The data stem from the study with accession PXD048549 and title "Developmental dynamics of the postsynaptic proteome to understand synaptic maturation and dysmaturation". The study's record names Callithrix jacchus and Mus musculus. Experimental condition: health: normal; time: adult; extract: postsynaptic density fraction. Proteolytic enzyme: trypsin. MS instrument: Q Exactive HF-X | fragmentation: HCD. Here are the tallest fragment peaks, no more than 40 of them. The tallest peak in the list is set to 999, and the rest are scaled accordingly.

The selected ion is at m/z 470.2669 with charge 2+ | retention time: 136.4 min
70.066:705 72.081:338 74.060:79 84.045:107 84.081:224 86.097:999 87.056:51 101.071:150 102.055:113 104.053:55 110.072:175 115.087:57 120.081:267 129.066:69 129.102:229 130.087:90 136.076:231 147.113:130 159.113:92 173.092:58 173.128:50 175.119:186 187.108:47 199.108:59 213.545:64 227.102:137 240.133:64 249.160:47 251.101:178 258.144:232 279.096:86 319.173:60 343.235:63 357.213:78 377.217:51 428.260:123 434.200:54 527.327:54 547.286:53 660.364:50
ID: SVPEVPVGR - high, 99%
Intensity explained: 30%; Backbone bonds with an ion: 4 of 8; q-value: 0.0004; Protein match: Immunoglobulin superfamily member 8 (IGSF8, A0A5F4WKF3); Residues: 281-289; Protein's organism: Callithrix jacchus; Observed mass: 938.519 Da; Residues the ladder does not order: S1-V2, P3-E4, P6-G8
Ions assigned: 175.12: y1, 428.26: y4, 527.33: y5, 377.22: y7^2, 187.11: b2, 159.11: a2, 70.07: Imm-P, 72.08: Imm-V, 84.05: Imm-E-H2O, 102.06: Imm-E